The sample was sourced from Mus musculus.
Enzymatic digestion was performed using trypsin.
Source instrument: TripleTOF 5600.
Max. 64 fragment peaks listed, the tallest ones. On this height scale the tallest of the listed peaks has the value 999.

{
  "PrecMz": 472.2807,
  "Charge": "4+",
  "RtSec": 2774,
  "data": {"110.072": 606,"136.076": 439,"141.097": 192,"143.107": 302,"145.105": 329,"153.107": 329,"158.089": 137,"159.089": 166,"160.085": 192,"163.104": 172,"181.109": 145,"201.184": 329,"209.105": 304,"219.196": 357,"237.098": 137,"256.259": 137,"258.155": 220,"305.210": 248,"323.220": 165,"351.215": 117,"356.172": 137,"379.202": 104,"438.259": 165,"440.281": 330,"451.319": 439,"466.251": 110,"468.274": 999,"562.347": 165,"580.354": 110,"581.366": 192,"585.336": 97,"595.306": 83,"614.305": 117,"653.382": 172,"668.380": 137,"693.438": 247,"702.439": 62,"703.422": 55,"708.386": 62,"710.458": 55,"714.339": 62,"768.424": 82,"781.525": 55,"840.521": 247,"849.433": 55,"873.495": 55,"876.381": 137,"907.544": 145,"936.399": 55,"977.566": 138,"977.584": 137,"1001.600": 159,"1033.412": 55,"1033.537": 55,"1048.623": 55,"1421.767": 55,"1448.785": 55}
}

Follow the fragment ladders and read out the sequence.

Precursor at m/z 472.2807 and 4+, hence neutral mass 1885.094 Da.

y ions in order from the C-terminus, measured from water plus a proton (19.018):
y1 451.319: +432.301 = K(+304.21)
y2 580.354: +129.035 = E
y3 693.438: +113.084 = L/I
y4 840.521: +147.083 = F
y5 977.566: +137.045 = H
What is left from the last y ion to MH+: 908.53 = residues left unassigned

b ions read from the N-terminal end; the starting point is a proton (1.007):
b1 468.274: +467.267 = Y with the terminal +304.21
b2 581.366: +113.092 = L/I
b3 668.380: +87.014 = S

Given the precursor mass, the b ion at 668.380 and the y ion at 977.566 break bonds that are 241.16 apart: possibly L/I + Q

That gives (itraq8)-YLS[241.16]HFLEK(itraq8); these steps do not settle the rest. Any L could be I.

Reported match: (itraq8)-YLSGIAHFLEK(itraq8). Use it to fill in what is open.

GIA accounts for the 241.16 gap (calc. 241.143).
Its calculated mass is 1885.092 Da, and the precursor gives 1885.094.

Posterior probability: 99%
Assignments: H immonium = 110.072, Y immonium = 136.076, AH-CO internal = 181.109, AH internal = 209.105, whole tag = 305.210, AHF internal = 356.172, a1 = 440.281, y1 = 451.319, b1 = 468.274, y2-H2O = 562.347, y2 = 580.354, b2 = 581.366, y9^2 = 653.382, b3 = 668.380, y3 = 693.438, y4 = 840.521, y5 = 977.566, y6 = 1048.623